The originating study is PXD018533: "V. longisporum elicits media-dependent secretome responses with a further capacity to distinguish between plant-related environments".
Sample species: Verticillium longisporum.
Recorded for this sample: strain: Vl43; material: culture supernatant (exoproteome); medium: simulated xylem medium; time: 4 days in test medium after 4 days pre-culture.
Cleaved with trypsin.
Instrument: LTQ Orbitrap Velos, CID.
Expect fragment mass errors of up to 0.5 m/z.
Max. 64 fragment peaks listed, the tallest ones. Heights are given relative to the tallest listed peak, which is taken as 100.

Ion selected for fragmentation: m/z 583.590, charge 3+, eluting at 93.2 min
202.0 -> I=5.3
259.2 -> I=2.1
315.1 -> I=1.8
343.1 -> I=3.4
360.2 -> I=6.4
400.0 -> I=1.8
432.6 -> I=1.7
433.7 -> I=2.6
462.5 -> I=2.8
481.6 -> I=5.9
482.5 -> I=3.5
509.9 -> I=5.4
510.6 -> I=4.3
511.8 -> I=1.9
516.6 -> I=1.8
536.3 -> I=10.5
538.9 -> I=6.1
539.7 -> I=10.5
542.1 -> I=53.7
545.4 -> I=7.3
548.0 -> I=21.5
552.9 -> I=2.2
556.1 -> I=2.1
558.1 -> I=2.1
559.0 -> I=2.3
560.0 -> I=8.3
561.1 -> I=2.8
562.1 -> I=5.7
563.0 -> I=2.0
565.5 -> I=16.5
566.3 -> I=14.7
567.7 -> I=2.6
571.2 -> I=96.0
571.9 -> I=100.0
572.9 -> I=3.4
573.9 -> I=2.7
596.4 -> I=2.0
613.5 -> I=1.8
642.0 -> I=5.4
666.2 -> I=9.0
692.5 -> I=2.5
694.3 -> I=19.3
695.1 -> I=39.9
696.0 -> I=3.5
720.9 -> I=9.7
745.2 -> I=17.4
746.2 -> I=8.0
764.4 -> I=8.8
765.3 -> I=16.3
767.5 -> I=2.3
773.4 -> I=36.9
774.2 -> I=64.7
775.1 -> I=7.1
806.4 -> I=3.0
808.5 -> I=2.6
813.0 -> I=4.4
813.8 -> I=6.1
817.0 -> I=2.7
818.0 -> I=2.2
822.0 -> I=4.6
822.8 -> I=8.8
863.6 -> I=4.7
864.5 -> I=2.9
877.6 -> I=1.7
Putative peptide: NSGTGC(+57.02)GH(+15.99)VGPINC(+57.02)FR
Posterior probability: 0.70
Alternative assignments: something else (0.30)
Peak assignments:
* 202.0 = b2
* 259.2 = b3
* 343.1 = b4-NH3
* 360.2 = b4
* 596.4 = y4
* 695.1 = y12²⁺
* 765.3 = y14-H2O²⁺
* 774.2 = y14²⁺
* 806.4 = y6